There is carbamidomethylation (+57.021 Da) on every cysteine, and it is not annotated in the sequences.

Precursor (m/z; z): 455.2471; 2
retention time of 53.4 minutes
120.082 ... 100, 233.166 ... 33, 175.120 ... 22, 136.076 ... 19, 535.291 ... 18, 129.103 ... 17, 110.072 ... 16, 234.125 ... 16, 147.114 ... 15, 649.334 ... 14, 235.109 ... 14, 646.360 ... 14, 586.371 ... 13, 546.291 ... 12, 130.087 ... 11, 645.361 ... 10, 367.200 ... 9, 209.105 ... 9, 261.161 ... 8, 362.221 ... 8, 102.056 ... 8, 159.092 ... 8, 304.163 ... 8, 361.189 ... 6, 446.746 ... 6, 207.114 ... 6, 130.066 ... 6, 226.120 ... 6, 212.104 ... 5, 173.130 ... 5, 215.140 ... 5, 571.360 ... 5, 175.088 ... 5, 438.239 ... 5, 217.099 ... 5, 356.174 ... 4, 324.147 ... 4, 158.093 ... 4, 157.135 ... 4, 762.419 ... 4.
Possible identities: {"FLNPAGYK": "confident"}
Mods: none | Chemical formula: C44H64N10O11 | Theoretical neutral mass: 908.4756 Da | Precursor mass error: +4.4 ppm | Intensity explained: 55% | Bond coverage: 6 of 7 | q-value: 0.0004 | Source protein: Large ribosomal subunit protein eL32 (RPL32, A0A1D8PPN6) | Residues: 66-73 | Protein's organism: Candida albicans | Observed mass: 908.480 Da | Order not fixed by the main ion series: G6-Y7
Peak annotations: 120.08 [Imm-F], 129.10 [y(1)-H2O], 130.09 [y(1)-NH3], 136.08 [Imm-Y], 147.11 [y(1)], 212.10 [int(NP)], 226.12 [int(PAG)], 233.17 [a(2)], 261.16 [b(2)], 367.20 [y(3)], 438.24 [y(4)], 535.29 [y(5)], 649.33 [y(6)], 762.42 [y(7)]

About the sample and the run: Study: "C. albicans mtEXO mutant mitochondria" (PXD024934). The sample material stems from Candida albicans. The proteins underwent trypsin digestion. MS2 spectra: HCD, acquired on LTQ Orbitrap Elite.